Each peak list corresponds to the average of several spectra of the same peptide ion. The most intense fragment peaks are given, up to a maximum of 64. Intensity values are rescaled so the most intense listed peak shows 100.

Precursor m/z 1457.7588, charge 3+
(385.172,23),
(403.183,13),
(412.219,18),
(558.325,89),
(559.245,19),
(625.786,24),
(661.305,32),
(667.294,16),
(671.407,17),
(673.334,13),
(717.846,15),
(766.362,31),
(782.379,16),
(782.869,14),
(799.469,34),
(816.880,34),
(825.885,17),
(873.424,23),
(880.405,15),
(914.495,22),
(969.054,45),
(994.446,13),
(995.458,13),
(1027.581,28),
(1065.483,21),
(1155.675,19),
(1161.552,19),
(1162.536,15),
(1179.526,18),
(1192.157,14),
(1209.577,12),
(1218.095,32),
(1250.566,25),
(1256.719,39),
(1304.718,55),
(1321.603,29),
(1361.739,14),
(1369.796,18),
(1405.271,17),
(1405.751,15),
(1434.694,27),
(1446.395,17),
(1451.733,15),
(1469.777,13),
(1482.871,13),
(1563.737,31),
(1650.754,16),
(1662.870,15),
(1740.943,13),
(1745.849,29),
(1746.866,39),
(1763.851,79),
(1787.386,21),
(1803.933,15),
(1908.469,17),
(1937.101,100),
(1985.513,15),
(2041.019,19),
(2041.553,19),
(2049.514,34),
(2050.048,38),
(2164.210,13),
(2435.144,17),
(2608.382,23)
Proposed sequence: HHQTYVNNANAALESLPEFANLPVEELITKLDQLPADKK - very strong
Mods: none
Explained intensity: 80%
Taxon: Escherichia coli
Stretches of unproven order: H1-Q3, T4-Y5, P17-E18, F19-A20, P23-E26, P35-K39
Annotated peaks: 385.172 b3-18 | 403.183 b3 | 412.219 int(PADK) | 558.325 y5 | 559.245 int(PEFAN) | 625.786 b11^2 | 661.305 b12^2 | 667.294 b5 | 671.407 y6 | 717.846 b13^2 | 766.362 b6 | 782.379 b14^2 | 782.869 b14^2 iso1 | 799.469 y7 | 816.880 b15-18^2 | 825.885 b15^2 | 873.424 b16-18^2 | 880.405 b7 | 914.495 y8 | 969.054 y17^2 | 994.446 b8 | 995.458 b18^2 | 1027.581 y9 | 1065.483 b9 | 1155.675 y10 | 1161.552 b21^2 | 1179.526 b10 | 1209.577 b22-17^2 | 1218.095 b22^2 | 1250.566 b11 | 1256.719 y11 | 1304.718 y23^2 | 1321.603 b12 | 1369.796 y12 | 1434.694 b13 | 1451.733 precursor-18^3 | 1482.871 y13 | 1563.737 b14 | 1650.754 b15 | 1745.849 b16-18 | 1746.866 b16-18 iso1 | 1763.851 b16 | 1937.101 y17 | 2164.210 y19 | 2435.144 b22 | 2608.382 y23

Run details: This one is from Escherichia coli. Precursor fragmentation: HCD.